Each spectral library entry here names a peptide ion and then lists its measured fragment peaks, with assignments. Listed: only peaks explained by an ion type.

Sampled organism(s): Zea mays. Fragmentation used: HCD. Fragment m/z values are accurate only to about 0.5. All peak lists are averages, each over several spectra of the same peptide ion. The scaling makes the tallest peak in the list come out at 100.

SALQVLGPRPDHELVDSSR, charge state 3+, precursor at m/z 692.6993
159.08/13 (b(2))
175.17/14 (y(1))
272.16/14 (b(3))
349.27/23 (y(3))
350.19/8 (y(3) 13C)
400.24/10 (b(4))
447.21/6 (y(4)-NH3)
464.29/6 (y(4))
499.39/7 (b(5))
636.47/8 (b(12)++)
676.45/16 (y(6))
677.49/7 (y(6) 13C)
695.55/6 (y(12)-H2O++)
704.72/16 (y(12)++)
733.26/76 (y(13)++)
789.86/100 (y(14)++)
839.41/75 (y(15)++)
902.88/8 (y(16)++)
942.59/18 (y(8))
Confidence in the match: 99%